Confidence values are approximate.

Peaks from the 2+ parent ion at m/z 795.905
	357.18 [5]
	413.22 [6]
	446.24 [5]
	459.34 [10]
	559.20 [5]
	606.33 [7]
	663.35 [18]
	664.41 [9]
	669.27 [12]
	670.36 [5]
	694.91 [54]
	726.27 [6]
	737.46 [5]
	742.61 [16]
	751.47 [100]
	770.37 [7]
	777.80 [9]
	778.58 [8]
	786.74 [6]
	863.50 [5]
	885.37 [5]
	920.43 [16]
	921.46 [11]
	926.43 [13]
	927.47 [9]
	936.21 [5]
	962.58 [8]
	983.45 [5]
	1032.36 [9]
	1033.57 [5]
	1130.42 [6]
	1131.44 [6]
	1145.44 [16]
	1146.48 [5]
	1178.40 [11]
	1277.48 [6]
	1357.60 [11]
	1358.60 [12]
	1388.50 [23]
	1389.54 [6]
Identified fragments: {"446.24": "y(4)", "559.20": "y(5) +L", "1178.40": "y(10)", "1277.48": "y(11) +V", "413.22": "b(4)", "770.37": "b(7) +DNQ", "885.37": "b(8) +D", "1032.36": "b(9) +F", "1145.44": "b(10) +L", "1388.50": "b(12) +NE", "786.74": "parent-H2O++", "1146.48": "b(10) M+1", "1389.54": "b(12) M+1"}
Proposed sequence: TVLVDNQDFLNELA 99%
PTMs: none; Calculated monoisotopic mass: 1589.7937 Da; Explained intensity: 23%; Bond coverage: 7 of 13; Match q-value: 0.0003

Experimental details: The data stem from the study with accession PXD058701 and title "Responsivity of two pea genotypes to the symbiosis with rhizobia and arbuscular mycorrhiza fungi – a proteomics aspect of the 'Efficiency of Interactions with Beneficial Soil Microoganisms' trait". The specimen is from Lathyrus oleraceus. Sample conditions: strain: k-3358 (low responsive); material: root; treatment: non-inoculated control; time: 4 weeks growth; medium: non-sterile soil. Proteins were proteolysed with trypsin. Note that the data were acquired on LTQ Orbitrap with CID fragmentation. Low-resolution MS/MS; allow 0.5 m/z on fragment masses.